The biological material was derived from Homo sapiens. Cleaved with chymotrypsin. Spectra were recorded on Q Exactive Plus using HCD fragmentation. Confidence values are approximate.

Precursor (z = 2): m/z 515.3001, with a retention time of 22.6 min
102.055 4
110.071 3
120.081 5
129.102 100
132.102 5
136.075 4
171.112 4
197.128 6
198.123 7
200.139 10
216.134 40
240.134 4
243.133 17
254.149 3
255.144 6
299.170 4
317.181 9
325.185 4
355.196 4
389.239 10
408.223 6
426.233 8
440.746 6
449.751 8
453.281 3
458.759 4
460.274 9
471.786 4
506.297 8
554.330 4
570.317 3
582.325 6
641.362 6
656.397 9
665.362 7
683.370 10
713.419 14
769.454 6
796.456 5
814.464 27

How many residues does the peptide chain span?
10 residues in total.

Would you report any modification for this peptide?
No, nothing to report.

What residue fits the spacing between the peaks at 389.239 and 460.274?
The distance between the peaks is 71.035, which fits the residue mass of alanine (A), 71.037.

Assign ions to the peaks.
y1 +L = 132.102 | y3 +KE = 389.239 | y4 +A = 460.274 | y6 +PV = 656.397 | y7 +G = 713.419 | y8 +T = 814.464 | y9++ +K = 471.786 | b2 +SK = 216.134 | b3 +T = 317.181 | b6 +GPV = 570.317 | b7 +A = 641.362 | b8 +K = 769.454 | b9++ +E = 449.751 | y2-H2O = 243.133 | y8-H2O = 796.456 | b2-H2O = 198.123 | b3-H2O = 299.170 | b9-H2O++ = 440.746 | precursor-H2O++ = 506.297 | int. VA = 171.112 | int. PV = 197.128 | int. AK = 200.139 | int. GPV = 254.149 | int. GPVA = 325.185 | int. TGPV = 355.196 | Imm-E = 102.055

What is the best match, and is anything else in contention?
SKTGPVAKEL - very high, 99%